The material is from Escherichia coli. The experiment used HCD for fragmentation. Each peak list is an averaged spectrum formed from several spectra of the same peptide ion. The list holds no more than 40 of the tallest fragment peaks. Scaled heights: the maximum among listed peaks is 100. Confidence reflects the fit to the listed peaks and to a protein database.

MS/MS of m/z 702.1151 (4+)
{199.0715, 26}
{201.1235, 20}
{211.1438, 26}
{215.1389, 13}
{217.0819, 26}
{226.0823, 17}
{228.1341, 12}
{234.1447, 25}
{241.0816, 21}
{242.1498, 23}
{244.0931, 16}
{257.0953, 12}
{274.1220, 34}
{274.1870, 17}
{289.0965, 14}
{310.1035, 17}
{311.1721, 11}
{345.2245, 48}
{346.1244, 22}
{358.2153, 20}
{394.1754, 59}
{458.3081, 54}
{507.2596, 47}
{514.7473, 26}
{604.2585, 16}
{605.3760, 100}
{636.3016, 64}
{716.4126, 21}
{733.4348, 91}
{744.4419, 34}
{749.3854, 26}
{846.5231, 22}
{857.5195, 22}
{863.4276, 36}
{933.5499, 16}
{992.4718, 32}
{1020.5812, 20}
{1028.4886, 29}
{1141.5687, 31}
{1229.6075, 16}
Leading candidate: LC[Carbamidomethyl]QMAINELRLETGNESLQFIAVR (confidence 90%)
Chemical formula: C120H201N35O38S2 | Bond coverage: 10 of 23 | Protein: NH(3)-dependent NAD(+) synthetase (nadE, P18843) | Location: 59-82 | Organism: Escherichia coli | Order not fixed by the main ion series: L1-C2, Q3-A5, I6-R10, L11-E16, V23-R24
Explained peaks: y2 = 274.1870, y3 = 345.2245, y4 = 458.3081, y5 = 605.3760, y6 = 733.4348, y7 = 846.5231, y8 = 933.5499, b2 = 274.1220, b5 = 604.2585, b10 = 1229.6075, y6-NH3 = 716.4126, b15-H2O^2 = 863.4276, b18-NH3^2 = 1028.4886, int. ES-H2O = 199.0715, int. SL = 201.1235, int. ES = 217.0819, int. NE-H2O = 226.0823, int. IN = 228.1341, int. LQ = 242.1498, int. NE = 244.0931, int. C[Carbamidomethyl]Q = 289.0965